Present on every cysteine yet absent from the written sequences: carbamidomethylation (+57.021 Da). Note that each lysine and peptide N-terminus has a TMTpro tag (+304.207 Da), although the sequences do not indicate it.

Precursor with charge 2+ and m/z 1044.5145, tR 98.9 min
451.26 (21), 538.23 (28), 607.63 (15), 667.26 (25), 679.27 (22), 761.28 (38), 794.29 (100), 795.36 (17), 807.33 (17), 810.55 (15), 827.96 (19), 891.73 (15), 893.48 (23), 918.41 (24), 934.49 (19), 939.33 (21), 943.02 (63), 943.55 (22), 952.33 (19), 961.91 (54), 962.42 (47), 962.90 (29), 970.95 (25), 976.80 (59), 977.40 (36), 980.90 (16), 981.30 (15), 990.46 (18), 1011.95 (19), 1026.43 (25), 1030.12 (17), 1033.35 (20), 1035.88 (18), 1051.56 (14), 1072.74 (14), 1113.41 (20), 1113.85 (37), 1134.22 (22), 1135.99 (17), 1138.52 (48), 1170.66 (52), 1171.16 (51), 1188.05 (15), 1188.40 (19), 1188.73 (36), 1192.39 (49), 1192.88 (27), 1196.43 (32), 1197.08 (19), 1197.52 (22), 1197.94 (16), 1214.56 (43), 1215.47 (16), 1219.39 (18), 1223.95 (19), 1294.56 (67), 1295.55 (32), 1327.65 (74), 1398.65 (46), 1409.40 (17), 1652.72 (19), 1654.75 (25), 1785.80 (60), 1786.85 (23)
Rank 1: MTAADGTVYIAQQMHF (confident, 99%)
Formula: C86[13C]7H143N21[15N]2O27S2
Calculated monoisotopic mass: 2087.0141 Da
Precursor mass error: +0.2 ppm
Measured neutral mass: 2087.014 Da
Peptide ends: one end was not made by the enzyme
Residues the ladder does not order: T2-A4, G6-T7
Marked peaks: 761.28 is y6, 1294.56 is y11, 1652.72 is y15, 679.27 is b4, 794.29 is b5, 952.33 is b7, 1051.56 is b8, 1214.56 is b9, 1327.65 is b10, 1398.65 is b11, 1654.75 is b13, 1785.80 is b14, 961.91 is b15++, 934.49 is b7-H2O, 1196.43 is b9-H2O, 795.36 is b5 isotope, 1215.47 is b9 isotope, 1295.55 is y11 isotope, 1786.85 is b14 isotope

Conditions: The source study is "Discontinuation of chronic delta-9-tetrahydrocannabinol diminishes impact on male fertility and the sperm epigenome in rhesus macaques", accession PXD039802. The sample analysed here came from Macaca mulatta. Peptides were generated by digestion with trypsin. Instrument | Orbitrap Fusion. Fragment tolerance: 0.5 m/z.